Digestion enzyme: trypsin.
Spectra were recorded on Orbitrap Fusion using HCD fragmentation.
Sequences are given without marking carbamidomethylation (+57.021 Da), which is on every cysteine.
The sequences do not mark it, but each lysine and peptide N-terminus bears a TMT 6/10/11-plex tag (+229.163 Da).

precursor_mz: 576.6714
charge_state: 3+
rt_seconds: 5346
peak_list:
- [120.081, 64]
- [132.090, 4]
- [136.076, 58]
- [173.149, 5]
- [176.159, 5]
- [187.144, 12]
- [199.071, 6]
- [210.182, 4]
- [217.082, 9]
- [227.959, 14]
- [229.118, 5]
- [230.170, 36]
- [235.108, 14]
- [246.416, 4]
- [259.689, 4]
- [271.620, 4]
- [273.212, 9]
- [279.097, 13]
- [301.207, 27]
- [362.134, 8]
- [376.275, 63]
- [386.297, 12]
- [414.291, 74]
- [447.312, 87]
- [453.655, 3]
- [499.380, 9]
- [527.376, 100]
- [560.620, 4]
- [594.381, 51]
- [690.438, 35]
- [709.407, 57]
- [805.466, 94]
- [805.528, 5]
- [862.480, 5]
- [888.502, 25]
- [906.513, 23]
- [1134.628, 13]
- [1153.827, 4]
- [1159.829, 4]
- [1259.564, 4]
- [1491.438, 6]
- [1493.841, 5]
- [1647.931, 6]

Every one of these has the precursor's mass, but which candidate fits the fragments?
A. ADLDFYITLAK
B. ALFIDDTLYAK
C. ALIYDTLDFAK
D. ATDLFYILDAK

Select C (ALIYDTLDFAK).

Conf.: firm, 99%
Peak annotations: 527.376 (b3+); 805.466 (b5+); 447.312 (y2+); 414.291 (b2+); 120.081 (imm. F); 376.275 (y1+); 136.076 (imm. Y); 709.407 (y4+); 594.381 (y3+); 230.170 (whole tag); 690.438 (b4+); 301.207 (b1+); 888.502 (b6-H2O+); 906.513 (b6+); 279.097 (YD internal); 1134.628 (b8+); 386.297 (a2+); 499.380 (a3+); 273.212 (a1+); 217.082 (DT internal); 199.071 (DT-H2O internal); 229.118 (LD internal)